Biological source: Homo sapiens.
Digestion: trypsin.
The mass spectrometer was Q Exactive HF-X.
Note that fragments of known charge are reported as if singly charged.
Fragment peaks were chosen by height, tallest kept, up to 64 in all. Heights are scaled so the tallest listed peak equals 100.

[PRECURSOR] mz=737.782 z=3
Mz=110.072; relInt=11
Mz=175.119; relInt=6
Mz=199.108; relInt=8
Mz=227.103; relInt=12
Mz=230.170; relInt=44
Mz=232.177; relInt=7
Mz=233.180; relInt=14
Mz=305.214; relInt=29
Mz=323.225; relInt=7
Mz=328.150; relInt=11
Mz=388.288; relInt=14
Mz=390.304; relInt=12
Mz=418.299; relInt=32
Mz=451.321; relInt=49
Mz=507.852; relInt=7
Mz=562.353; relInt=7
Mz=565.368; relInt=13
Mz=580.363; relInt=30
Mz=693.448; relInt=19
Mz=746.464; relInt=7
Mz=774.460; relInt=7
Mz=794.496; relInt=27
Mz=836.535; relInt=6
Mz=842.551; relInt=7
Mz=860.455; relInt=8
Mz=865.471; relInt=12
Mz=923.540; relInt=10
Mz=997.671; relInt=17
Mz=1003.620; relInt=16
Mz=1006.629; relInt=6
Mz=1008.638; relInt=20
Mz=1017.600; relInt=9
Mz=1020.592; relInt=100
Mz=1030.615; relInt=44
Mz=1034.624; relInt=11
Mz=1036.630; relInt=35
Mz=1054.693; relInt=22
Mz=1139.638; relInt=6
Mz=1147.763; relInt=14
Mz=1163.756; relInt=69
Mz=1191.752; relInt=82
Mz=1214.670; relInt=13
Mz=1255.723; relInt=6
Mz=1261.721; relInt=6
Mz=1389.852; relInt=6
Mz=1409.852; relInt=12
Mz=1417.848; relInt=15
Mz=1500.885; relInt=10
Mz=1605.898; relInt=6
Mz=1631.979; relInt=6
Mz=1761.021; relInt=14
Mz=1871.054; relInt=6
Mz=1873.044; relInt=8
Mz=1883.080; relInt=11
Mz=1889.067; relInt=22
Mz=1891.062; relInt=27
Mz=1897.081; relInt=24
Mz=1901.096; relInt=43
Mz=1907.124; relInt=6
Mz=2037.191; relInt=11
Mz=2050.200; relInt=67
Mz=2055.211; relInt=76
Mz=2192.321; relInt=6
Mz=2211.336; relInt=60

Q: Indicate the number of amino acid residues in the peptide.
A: The peptide has 11 residues.

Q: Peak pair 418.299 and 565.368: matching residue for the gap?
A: Gap: 147.069 | Match: phenylalanine (F) | Residue mass: 147.068

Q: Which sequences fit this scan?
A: [TMTpro]-LFK[TMTpro]GHPETLEK[TMTpro]
Reliability: firm
Alternatives: nothing close

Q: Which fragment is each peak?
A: 110.072 is imm H | 305.214 is whole tag | 328.150 is PET internal | 390.304 is a1+ | 418.299 is b1+ | 451.321 is y1+ | 562.353 is y2-H2O+ | 565.368 is b2+ | 580.363 is y2+ | 693.448 is y3+ | 774.460 is FK[TMTpro]GH internal | 794.496 is y4+ | 923.540 is y5+ | 997.671 is b3+ | 1020.592 is y6+ | 1054.693 is b4+ | 1139.638 is y7-H2O+ | 1163.756 is a5+ | 1191.752 is b5+ | 1214.670 is y8+ | 1389.852 is a7+ | 1417.848 is b7+ | 1500.885 is b8-H2O+ | 1631.979 is b9+ | 1761.021 is b10+ | 2211.336 is parent+

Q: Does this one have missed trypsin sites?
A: 1; cleavage was missed after K3.

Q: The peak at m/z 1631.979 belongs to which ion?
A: The identity of the m/z 1631.979 peak is b9+: the first 9 residues (LFKGHPETL), charge 1+.